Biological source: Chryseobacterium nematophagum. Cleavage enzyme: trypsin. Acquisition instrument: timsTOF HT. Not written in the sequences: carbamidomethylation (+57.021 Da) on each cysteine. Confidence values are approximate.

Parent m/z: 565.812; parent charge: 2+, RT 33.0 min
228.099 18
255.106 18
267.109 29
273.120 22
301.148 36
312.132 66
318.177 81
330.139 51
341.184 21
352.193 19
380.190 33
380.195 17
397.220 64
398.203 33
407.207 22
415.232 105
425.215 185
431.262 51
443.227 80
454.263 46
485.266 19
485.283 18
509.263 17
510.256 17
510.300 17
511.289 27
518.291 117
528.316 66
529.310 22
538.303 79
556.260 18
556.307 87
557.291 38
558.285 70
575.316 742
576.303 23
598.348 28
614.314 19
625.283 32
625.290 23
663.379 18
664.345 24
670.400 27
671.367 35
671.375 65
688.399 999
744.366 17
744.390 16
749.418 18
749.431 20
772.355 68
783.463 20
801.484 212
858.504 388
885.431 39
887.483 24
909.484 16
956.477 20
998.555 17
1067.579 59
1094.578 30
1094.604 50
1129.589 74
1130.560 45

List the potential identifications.
GGGTGILGSINGK
Chance of being right: 99%
Other candidates: none close

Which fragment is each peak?
255.11 [b4-H2O], 273.12 [b4], 301.15 [y3-NH3], 312.13 [b5-H2O], 318.18 [y3], 330.14 [b5], 415.23 [a6], 425.22 [b6-H2O], 431.26 [y4], 443.23 [b6], 518.29 [y5], 528.32 [a7], 538.30 [b7-H2O], 556.31 [b7], 558.29 [y6-NH3], 575.32 [y6], 671.38 [y7-NH3], 688.40 [y7], 801.48 [y8], 858.50 [y9], 909.48 [b11-H2O], 998.56 [y11-H2O]

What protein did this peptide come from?
TonB-dependent receptor (D1632_03275, A0A3M7LE47), residues 330 to 342 (not unique: other genes encoding it, 1).

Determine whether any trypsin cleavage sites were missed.
No missed sites.